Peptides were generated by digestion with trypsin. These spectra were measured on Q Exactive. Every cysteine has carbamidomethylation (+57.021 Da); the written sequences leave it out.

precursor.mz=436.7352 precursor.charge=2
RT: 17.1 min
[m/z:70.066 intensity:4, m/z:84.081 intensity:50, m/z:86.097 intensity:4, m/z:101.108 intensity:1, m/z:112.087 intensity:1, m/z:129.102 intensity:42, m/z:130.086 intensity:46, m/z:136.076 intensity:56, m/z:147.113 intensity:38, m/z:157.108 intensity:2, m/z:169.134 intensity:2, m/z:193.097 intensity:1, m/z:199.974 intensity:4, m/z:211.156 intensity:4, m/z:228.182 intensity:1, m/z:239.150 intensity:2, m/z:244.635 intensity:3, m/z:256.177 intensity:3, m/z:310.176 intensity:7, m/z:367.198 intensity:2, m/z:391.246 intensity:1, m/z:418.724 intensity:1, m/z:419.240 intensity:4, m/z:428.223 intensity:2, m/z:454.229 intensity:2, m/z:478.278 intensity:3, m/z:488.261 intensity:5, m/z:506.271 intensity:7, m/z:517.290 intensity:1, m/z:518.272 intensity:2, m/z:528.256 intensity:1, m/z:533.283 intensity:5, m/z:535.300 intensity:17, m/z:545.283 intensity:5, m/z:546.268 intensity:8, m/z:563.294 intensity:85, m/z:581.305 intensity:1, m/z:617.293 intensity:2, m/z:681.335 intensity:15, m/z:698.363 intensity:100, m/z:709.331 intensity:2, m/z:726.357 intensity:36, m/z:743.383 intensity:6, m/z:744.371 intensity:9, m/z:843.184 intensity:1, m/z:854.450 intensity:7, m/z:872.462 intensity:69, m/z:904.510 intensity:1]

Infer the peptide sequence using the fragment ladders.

Precursor (2+) at m/z 436.7352: neutral mass 871.456 Da.

y series (read from the C-terminus; start 19.018, water plus a proton):
y1 147.113: +128.095 = K
y2 310.176: +163.063 = Y
y3 367.198: +57.022 = G
y4 454.229: +87.031 = S
y5 617.293: +163.064 = Y
Last y ion to MH+: 255.17 = a gap (could be R + V, in either order)

b series, reading in from the N-terminus, initial value a proton (1.007):
b2 256.177: +255.170 = a gap (could be R + V, in either order)
b3 419.240: +163.063 = Y
b4 506.271: +87.031 = S
b5 563.294: +57.023 = G
b6 726.357: +163.063 = Y
The last b ion falls 128.10 short of MH+ minus water, which corresponds to K

Reading, N- to C-terminus: [255.170]YSGYK (unresolved stretches are given as masses).

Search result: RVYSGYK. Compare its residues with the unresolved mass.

255.170 = RV (calculated 255.170)
Total: 871.455 Da calculated, 871.456 Da from the precursor.

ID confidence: secure, 99%
Peak labels: 84.081 is imm K-NH3, 101.108 is imm K, 112.087 is imm R-NH3, 129.102 is y(1)-H2O, 130.086 is y(1)-NH3, 136.076 is imm Y, 147.113 is y(1), 228.182 is a(2), 239.150 is b(2)-NH3, 244.635 is b(4)-H2O^2+, 256.177 is b(2), 310.176 is y(2), 367.198 is y(3), 391.246 is a(3), 419.240 is b(3), 428.223 is parent-NH3^2+, 454.229 is y(4), 478.278 is a(4), 488.261 is b(4)-H2O, 506.271 is b(4), 535.300 is a(5), 545.283 is b(5)-H2O, 546.268 is b(5)-NH3, 563.294 is b(5), 617.293 is y(5), 698.363 is a(6), 709.331 is b(6)-NH3, 726.357 is b(6), 872.462 is parent